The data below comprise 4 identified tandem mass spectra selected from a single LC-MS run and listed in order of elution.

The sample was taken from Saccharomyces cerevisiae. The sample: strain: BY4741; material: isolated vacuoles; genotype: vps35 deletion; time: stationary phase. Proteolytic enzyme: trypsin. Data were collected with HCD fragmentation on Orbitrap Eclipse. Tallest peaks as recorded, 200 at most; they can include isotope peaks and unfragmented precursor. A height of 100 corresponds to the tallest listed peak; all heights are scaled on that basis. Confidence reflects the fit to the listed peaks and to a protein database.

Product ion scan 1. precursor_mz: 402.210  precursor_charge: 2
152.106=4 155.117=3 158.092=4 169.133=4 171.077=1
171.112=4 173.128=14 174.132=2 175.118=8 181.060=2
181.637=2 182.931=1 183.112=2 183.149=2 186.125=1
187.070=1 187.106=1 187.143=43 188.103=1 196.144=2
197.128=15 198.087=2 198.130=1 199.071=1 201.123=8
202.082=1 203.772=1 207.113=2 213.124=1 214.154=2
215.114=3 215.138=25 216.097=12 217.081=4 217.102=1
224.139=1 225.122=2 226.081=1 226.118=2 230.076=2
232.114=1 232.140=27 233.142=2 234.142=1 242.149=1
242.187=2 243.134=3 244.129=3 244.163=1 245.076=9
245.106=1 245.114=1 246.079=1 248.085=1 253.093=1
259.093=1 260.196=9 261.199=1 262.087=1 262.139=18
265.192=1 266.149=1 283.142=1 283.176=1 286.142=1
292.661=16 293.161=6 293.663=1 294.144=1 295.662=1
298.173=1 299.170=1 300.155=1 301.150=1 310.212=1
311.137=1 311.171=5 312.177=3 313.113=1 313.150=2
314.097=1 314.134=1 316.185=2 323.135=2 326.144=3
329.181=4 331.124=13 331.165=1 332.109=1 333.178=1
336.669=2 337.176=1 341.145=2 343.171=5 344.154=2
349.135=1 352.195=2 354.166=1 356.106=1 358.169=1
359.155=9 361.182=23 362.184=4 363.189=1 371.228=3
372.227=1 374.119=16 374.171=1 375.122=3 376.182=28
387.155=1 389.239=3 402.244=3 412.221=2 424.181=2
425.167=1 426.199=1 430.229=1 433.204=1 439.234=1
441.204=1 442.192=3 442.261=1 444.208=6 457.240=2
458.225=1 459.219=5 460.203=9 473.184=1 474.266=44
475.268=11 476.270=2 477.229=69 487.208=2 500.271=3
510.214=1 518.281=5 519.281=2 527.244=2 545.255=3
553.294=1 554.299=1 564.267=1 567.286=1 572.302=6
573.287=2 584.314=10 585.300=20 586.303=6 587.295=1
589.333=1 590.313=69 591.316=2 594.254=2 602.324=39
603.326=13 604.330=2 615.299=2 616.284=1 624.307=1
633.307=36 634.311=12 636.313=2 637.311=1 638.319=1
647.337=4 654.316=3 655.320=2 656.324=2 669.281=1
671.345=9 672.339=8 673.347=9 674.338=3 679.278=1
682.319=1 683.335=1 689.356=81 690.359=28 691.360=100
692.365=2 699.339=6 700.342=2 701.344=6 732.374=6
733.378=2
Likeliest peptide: AVDEELK
Estimated confidence: strong, 90%
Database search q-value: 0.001 | Organism: Saccharomyces cerevisiae
Peaks accounted for:
* 260.20 = y2
* 389.24 = y3
* 518.28 = y4
* 633.31 = y5
* 732.37 = y6
* 171.11 = b2
* 286.14 = b3
* 242.19 = y2-H2O
* 371.23 = y3-H2O
* 500.27 = y4-H2O
* 615.30 = y5-H2O
* 616.28 = y5-NH3
* 261.20 = y2 13C
* 519.28 = y4 13C
* 634.31 = y5 13C
* 733.38 = y6 13C
Likely co-fragmented peptide: LSQLEGR, charge 2, m/z 401.72; its peaks: y1 175.12, b2 201.12, y2 232.14, b3 329.18, y3 361.18, y4 474.27, y5 602.32, y6 689.36

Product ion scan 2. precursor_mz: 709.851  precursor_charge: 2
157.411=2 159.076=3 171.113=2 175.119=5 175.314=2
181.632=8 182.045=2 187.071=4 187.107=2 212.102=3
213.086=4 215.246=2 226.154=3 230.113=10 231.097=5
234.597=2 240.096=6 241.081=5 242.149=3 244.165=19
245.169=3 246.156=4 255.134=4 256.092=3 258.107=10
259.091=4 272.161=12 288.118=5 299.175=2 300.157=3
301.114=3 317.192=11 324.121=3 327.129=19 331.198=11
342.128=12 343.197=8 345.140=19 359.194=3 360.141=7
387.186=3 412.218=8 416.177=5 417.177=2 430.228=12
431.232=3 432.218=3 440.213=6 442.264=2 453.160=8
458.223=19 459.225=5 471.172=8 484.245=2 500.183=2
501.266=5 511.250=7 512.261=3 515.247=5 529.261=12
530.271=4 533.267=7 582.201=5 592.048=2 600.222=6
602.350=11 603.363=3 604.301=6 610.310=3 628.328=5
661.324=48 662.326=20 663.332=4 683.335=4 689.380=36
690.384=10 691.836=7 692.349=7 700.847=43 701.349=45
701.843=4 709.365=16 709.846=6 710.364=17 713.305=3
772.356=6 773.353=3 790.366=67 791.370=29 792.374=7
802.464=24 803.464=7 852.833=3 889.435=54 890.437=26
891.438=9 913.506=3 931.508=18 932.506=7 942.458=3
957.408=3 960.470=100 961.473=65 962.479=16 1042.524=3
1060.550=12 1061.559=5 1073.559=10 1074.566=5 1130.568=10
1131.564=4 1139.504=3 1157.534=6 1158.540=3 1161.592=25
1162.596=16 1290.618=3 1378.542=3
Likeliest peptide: QETEEISGTLSPK
Estimated confidence: very strong, 99%
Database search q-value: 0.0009 | Organism: Saccharomyces cerevisiae
Peaks accounted for:
* 244.17 = y2
* 331.20 = y3
* 602.35 = y6
* 689.38 = y7
* 802.46 = y8
* 931.51 = y9
* 1060.55 = y10
* 1161.59 = y11
* 258.11 = b2
* 226.15 = y2-H2O
* 913.51 = y9-H2O
* 240.10 = b2-H2O
* 241.08 = b2-NH3
* 342.13 = b3-NH3
* 471.17 = b4-NH3
* 713.31 = b6-NH3
* 957.41 = b9-H2O
* 1157.53 = b11-H2O
* 230.11 = a2
* 700.85 = precursor-H2O²⁺
* 272.16 = GTL internal
* 359.19 = ISGT internal
* 360.14 = ETE internal
* 387.19 = EISG internal
* 245.17 = y2 13C
* 690.38 = y7 13C
* 701.35 = precursor-H2O²⁺ 13C
* 803.46 = y8 13C
* 932.51 = y9 13C
* 1061.56 = y10 13C
* 1158.54 = b11-H2O 13C
* 1162.60 = y11 13C

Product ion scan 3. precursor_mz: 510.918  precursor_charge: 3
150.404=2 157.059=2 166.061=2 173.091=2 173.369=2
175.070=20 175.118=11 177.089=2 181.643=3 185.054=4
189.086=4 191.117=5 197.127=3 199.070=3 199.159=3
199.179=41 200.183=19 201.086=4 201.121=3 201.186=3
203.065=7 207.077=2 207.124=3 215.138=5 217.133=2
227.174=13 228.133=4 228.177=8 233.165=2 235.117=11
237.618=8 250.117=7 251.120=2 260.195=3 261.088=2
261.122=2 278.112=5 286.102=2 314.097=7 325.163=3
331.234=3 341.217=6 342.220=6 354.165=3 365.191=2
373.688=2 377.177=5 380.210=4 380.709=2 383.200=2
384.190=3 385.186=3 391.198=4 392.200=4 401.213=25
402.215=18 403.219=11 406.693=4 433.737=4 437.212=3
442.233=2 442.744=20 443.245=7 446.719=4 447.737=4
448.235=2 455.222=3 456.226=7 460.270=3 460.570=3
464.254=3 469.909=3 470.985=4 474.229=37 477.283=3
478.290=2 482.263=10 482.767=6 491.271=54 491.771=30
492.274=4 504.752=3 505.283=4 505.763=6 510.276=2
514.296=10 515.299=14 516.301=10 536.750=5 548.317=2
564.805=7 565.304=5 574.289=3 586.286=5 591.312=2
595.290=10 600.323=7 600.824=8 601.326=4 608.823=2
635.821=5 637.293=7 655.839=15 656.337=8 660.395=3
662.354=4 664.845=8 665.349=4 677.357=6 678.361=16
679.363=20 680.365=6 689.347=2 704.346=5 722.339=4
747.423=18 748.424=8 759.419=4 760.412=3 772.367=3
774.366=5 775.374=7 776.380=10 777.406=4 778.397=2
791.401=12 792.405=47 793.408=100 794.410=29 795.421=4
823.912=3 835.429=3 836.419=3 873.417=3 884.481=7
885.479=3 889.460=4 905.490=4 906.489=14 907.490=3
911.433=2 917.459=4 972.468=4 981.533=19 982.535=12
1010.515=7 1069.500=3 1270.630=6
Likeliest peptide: DSEAFPHSSIEALK
Estimated confidence: very strong, 99%
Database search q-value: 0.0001 | Organism: Saccharomyces cerevisiae
Peaks accounted for:
* 260.20 = y2
* 331.23 = y3
* 460.27 = y4
* 660.40 = y6
* 747.42 = y7
* 884.48 = y8
* 442.74 = y8²⁺
* 981.53 = y9
* 491.27 = y9²⁺
* 564.81 = y10²⁺
* 600.32 = y11²⁺
* 664.85 = y12²⁺
* 203.07 = b2
* 433.74 = y8-H2O²⁺
* 482.26 = y9-H2O²⁺
* 591.31 = y11-H2O²⁺
* 655.84 = y12-H2O²⁺
* 185.05 = b2-H2O
* 314.10 = b3-H2O
* 175.07 = a2
* 443.25 = y8²⁺ 13C
* 482.77 = y9-H2O²⁺ 13C
* 491.77 = y9²⁺ 13C
* 492.27 = y9²⁺ 13C2
* 565.30 = y10²⁺ 13C
* 600.82 = y11²⁺ 13C
* 601.33 = y11²⁺ 13C2
* 656.34 = y12-H2O²⁺ 13C
* 665.35 = y12²⁺ 13C
* 748.42 = y7 13C
* 885.48 = y8 13C
* 982.54 = y9 13C
Likely co-fragmented peptide: YPHFQVHYVVHYPSDR, charge 4, m/z 511.75; its peaks: y1 175.12, b2 261.12, y3 377.18, y4 474.23, y5 637.29, y7 873.42, b10 1270.63

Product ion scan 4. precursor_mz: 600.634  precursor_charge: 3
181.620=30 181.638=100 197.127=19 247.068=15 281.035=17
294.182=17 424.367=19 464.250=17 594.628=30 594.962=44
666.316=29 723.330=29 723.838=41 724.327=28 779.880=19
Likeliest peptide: QLISGM(ox)THHLGWEFK
Estimated confidence: strong, 90%
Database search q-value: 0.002 | Organism: Saccharomyces cerevisiae
Peaks accounted for:
* 294.18 = y2
* 666.32 = y5
* 723.33 = y12²⁺
* 779.88 = y13²⁺
* 594.63 = precursor-H2O³⁺
* 594.96 = precursor-NH3³⁺
* 723.84 = y12²⁺ 13C